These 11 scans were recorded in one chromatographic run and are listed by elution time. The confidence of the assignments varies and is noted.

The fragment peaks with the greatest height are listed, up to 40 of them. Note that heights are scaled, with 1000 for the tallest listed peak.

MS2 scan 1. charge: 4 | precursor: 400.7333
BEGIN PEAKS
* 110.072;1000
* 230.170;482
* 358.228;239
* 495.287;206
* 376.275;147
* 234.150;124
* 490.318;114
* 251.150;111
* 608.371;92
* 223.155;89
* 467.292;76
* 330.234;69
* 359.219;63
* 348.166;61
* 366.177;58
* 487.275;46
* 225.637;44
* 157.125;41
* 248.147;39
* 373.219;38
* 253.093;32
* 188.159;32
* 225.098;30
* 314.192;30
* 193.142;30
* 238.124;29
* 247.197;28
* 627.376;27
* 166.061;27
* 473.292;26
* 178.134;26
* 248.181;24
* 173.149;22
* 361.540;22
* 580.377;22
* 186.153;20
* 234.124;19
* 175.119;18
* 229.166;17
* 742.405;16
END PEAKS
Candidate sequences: {"[+229.1629]-QHLHLDHNK[+229.1629]": "99%"}
Chemical formula: C65[13C]8H116N20[15N]2O18
Error: -0.4 ppm
Explained intensity: 82%
Taxon: Homo sapiens
Termini: one end was not made by the enzyme
Peak assignments: 110.072 [immonium H], 223.155 [internal HL-CO], 225.098 [internal DH-CO], 230.170 [cleaved tag], 248.147 [b2++], 251.150 [internal HL], 253.093 [internal DH], 314.192 [y3++], 330.234 [a1+], 358.228 [b1+], 366.177 [internal HLD], 373.219 [b4++], 376.275 [y1+], 467.292 [a2+], 473.292 [y2-NH3+], 487.275 [b6++], 490.318 [y2+], 495.287 [b2+], 580.377 [a3+], 608.371 [b3+], 627.376 [y3+], 742.405 [y4+]

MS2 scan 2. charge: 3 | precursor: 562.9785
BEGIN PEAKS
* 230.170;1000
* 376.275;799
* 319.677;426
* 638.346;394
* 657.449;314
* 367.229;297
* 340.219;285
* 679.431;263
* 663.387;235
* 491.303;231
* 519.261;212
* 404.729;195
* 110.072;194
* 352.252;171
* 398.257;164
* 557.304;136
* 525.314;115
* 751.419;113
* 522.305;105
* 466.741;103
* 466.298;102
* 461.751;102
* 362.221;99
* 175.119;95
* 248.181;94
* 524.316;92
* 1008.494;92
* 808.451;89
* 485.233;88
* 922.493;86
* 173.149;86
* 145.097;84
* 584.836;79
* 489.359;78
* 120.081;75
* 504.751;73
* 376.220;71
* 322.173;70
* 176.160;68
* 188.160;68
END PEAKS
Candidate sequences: none found

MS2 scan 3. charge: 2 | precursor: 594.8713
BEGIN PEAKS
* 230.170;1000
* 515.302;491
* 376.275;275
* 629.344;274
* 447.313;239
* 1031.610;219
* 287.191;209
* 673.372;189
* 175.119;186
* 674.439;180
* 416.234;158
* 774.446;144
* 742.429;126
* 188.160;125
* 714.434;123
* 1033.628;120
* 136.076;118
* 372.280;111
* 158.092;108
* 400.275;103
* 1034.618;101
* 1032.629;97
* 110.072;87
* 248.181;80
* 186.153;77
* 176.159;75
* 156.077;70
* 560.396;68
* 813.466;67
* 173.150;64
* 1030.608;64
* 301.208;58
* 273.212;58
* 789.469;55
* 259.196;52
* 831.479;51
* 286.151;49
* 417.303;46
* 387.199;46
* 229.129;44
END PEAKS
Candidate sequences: {"[+229.1629]-GLN[+0.9840]NLAK[+229.1629]": "99%"}
Chemical formula: C47[13C]8H95N11[15N]2O15
Error: +0.1 ppm
Explained intensity: 58%
Taxon: Homo sapiens
Peak assignments: 230.170 [cleaved tag], 259.196 [a1+], 287.191 [b1+], 372.280 [a2+], 376.275 [y1+], 400.275 [b2+], 447.313 [y2+], 515.302 [b3+], 560.396 [y3+], 629.344 [b4+], 674.439 [y4+], 714.434 [a5+], 742.429 [b5+], 789.469 [y5+], 813.466 [b6+]

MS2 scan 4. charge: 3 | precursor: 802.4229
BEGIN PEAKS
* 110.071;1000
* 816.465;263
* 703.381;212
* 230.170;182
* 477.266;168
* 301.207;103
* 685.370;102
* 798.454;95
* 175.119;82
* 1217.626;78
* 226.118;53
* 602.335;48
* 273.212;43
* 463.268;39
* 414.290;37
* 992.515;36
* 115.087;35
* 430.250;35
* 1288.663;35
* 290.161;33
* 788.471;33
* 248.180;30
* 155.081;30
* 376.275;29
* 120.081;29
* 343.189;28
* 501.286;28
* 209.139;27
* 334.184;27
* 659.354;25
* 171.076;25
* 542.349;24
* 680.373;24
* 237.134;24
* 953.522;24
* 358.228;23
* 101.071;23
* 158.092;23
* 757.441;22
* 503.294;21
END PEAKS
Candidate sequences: {"[+229.1629]-AEATTLHVAPQGTAM[+15.9949]AVSTFR via the M+1 peak": "75%", "[+229.1629]-AEATTLHVAP[+15.9949]QGTAMAVSTFR via the M+1 peak": "15%"}
Taxon: Homo sapiens
Peak assignments for the leading candidate: 101.071 [immonium Q], 110.071 [immonium H], 120.081 [immonium F], 158.092 [y1-NH3+], 175.119 [y1+], 209.139 [internal HV-CO], 226.118 [internal PQ], 230.170 [cleaved tag], 237.134 [internal HV], 273.212 [a1+], 301.207 [b1+], 430.250 [b2+], 477.266 [b7++], 501.286 [b3+], 602.335 [b4+], 680.373 [y6+], 685.370 [b5-H2O+], 703.381 [b5+], 788.471 [a6+], 798.454 [b6-H2O+], 816.465 [b6+], 953.522 [b7+], 992.515 [y10-CH4SO+], 1217.626 [y12-CH4SO+], 1288.663 [y13-CH4SO+]

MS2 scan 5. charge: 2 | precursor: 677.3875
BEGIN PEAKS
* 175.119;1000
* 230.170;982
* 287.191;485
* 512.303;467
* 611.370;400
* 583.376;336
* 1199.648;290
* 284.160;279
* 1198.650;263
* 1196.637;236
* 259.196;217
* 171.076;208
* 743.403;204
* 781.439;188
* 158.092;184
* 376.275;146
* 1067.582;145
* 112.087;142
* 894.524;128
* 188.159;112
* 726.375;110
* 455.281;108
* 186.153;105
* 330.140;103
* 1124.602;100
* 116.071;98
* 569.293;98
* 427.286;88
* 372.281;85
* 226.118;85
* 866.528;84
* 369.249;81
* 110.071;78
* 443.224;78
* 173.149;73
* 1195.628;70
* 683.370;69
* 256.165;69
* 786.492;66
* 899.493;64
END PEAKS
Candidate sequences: {"[+229.1629]-GPAGVP[+15.9949]GLLGDR": "75%", "anything else": "25%"}
Peak assignments: 112.087 [immonium R-NH3], 158.092 [y1-NH3+], 171.076 [internal P[+15.9949]G], 175.119 [y1+], 226.118 [internal PAG], 230.170 [cleaved tag], 259.196 [a1+], 284.160 [internal P[+15.9949]GL], 287.191 [b1+], 330.140 [y3-NH3+], 427.286 [a3+], 443.224 [y4-NH3+], 455.281 [b3+], 512.303 [b4+], 569.293 [internal P[+15.9949]GLLGD], 583.376 [a5+], 611.370 [b5+], 726.375 [y7-NH3+], 743.403 [y7+], 781.439 [b7+], 866.528 [a8+], 894.524 [b8+], 899.493 [y9+], 1067.582 [y11+]

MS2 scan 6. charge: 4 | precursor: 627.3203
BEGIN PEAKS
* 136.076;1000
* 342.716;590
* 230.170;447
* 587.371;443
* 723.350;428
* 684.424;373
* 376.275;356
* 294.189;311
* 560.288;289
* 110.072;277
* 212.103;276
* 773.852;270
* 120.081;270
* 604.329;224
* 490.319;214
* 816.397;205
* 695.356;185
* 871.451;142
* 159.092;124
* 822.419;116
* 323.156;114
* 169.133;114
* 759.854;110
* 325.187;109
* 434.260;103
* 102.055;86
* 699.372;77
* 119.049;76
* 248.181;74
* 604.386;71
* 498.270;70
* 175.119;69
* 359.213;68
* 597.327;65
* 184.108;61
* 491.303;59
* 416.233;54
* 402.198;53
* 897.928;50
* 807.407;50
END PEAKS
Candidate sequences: no peptide assigned

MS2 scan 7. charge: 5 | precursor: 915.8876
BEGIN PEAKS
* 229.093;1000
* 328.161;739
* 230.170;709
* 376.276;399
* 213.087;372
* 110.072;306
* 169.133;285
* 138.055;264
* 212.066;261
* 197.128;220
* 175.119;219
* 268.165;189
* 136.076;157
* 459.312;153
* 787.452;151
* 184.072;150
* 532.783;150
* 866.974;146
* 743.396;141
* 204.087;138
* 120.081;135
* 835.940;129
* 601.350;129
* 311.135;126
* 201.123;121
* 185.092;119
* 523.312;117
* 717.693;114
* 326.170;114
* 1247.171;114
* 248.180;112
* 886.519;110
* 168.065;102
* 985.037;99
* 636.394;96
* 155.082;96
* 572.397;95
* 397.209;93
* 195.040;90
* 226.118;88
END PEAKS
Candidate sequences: {"NNVVSVNK[+229.1629]EPVAEPDIMATNGVVHVITNVLQPPANRPQER": "60%", "anything else": "40%"}
Peak assignments: 110.072 [immonium H], 175.119 [y1+], 212.066 [b2-NH3+], 229.093 [b2+], 230.170 [cleaved tag], 268.165 [internal PVA], 311.135 [b3-NH3+], 326.170 [internal EPV], 328.161 [b3+], 397.209 [internal EPVA], 532.783 [y9++], 601.350 [internal NK[+229.1629]E], 866.974 [y15++], 985.037 [y17++], 1247.171 [y23-NH3++]

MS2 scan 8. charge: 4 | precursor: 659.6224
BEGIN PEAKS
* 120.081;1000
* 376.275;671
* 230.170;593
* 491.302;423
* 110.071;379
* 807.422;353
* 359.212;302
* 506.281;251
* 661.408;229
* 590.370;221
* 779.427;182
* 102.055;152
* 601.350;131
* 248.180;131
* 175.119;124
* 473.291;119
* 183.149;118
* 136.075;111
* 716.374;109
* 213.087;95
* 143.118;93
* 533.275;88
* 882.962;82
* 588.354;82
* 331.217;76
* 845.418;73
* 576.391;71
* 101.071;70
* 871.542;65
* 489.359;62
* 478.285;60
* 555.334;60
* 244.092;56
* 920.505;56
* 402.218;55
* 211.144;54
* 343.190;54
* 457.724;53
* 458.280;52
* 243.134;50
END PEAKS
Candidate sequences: {"[+229.1629]-EFPGFLEN[+0.9840]QK[+229.1629]DPLAVDK[+229.1629]": "50%", "[+229.1629]-EFPGFLENQ[+0.9840]K[+229.1629]DPLAVDK[+229.1629]": "25%", "[+229.1629]-EFPGFLENQK[+229.1629]DPLAVDK[+229.1629] via the M+1 peak": "20%"}
Taxon: Homo sapiens
Peak assignments for the leading candidate: 101.071 [immonium Q], 102.055 [immonium E], 120.081 [immonium F], 183.149 [internal PL-CO], 211.144 [internal PL], 213.087 [internal DP], 230.170 [cleaved tag], 243.134 [internal LE], 244.092 [internal N[+0.9840]Q], 331.217 [a1+], 359.212 [b1+], 376.275 [y1+], 473.291 [y2-H2O+], 478.285 [a2+], 491.302 [y2+], 506.281 [b2+], 590.370 [y3+], 601.350 [internal N[+0.9840]QK[+229.1629]], 661.408 [y4+], 716.374 [internal N[+0.9840]QK[+229.1629]D], 779.427 [a5+], 807.422 [b5+], 871.542 [y6+], 882.962 [b11++], 920.505 [b6+]

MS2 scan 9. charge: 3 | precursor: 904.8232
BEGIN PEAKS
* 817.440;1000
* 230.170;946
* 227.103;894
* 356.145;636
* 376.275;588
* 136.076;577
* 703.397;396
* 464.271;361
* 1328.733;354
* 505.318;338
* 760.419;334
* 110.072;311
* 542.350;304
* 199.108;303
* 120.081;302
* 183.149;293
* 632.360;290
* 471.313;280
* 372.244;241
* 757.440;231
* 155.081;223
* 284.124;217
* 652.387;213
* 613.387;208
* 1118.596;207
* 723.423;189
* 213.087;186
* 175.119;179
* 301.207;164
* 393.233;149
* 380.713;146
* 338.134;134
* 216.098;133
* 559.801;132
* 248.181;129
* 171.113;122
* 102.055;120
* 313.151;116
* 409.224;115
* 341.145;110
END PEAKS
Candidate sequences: {"[+229.1629]-YAPAAGGPEELVPIPGNTNYAILR": "90%"}
Chemical formula: C121[13C]4H195N30[15N]O36
Error: -0.3 ppm
Explained intensity: 50%
Taxon: Homo sapiens
Termini: one end was not made by the enzyme
Peak assignments: 102.055 [immonium E], 136.076 [immonium Y], 175.119 [y1+], 230.170 [cleaved tag], 284.124 [internal GPE], 338.134 [internal PEE-H2O], 341.145 [internal GGPE], 356.145 [internal PEE], 393.233 [b1+], 464.271 [b2+], 559.801 [y10++], 632.360 [b4+], 703.397 [b5+], 760.419 [b6+], 817.440 [b7+], 1118.596 [y10+], 1328.733 [y12+]

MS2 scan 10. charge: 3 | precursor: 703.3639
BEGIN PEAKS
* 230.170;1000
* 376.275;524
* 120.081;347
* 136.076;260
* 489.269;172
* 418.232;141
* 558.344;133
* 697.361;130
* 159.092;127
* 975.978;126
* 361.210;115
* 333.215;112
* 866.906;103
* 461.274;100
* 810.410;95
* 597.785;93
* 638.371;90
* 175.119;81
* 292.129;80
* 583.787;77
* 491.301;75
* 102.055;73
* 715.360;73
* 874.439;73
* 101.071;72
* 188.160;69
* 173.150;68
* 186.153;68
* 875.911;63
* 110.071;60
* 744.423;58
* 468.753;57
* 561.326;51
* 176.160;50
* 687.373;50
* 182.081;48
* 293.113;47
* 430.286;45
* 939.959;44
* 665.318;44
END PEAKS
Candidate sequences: {"[+229.1629]-MGAPESGLAEYLFDK[+229.1629] with a sodium ion in place of a proton (+21.982 Da) (unlocalised)": "90%"}
Taxon: Homo sapiens
Peak assignments: 102.055 [immonium E], 120.081 [immonium F], 136.076 [immonium Y], 230.170 [cleaved tag], 333.215 [a1+], 361.210 [b1+], 376.275 [y1+], 418.232 [b2+], 461.274 [a3+], 489.269 [b3+], 491.301 [y2+], 638.371 [y3+], 687.373 [a5+], 697.361 [y10++], 715.360 [b5+], 810.410 [y12++], 874.439 [y14++]

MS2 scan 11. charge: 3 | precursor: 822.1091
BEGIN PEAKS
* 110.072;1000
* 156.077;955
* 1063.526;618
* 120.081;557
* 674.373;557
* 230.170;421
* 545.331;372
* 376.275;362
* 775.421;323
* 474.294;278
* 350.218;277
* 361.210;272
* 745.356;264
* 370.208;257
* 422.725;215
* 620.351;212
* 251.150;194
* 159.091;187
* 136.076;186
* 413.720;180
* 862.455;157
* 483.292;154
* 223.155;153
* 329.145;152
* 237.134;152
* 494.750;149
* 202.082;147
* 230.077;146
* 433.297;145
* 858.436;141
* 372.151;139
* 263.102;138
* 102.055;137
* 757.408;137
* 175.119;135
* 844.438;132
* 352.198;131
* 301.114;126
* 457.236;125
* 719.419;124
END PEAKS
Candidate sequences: {"[+229.1629]-MIAETSSGGVAANDVIVHITLH": "99%"}
Chemical formula: C104[13C]4H179N28[15N]O34S
Error: +2.4 ppm
Explained intensity: 72%
Taxon: Homo sapiens
Termini: one end was not made by the enzyme
Peak assignments: 102.055 [immonium E], 110.072 [immonium H], 156.077 [y1+], 202.082 [internal SGG], 230.077 [internal ND], 230.170 [cleaved tag], 237.134 [internal VH], 251.150 [y2-H2O+], 301.114 [internal AND], 329.145 [internal NDV], 350.218 [internal IVH], 352.198 [y3-H2O+], 361.210 [b1+], 370.208 [y3+], 372.151 [internal AAND], 474.294 [b2+], 483.292 [y4+], 545.331 [b3+], 620.351 [y5+], 674.373 [b4+], 719.419 [y6+], 757.408 [b5-H2O+], 775.421 [b5+], 844.438 [b6-H2O+], 862.455 [b6+], 1063.526 [b9+]

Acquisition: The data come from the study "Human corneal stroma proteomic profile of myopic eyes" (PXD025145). The biological material was derived from Homo sapiens. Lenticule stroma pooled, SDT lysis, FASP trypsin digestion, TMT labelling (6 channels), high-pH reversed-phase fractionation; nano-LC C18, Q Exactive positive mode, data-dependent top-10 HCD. The sample: run type: fraction series; material: corneal stroma tissue (surgical lenticule); clinical group: myopia; tmt channels: low myopia (3 pools) and high myopia (3 pools); fraction: fraction 8. Proteins were digested with trypsin. Instrument used: Q Exactive. Fragmentation used: HCD.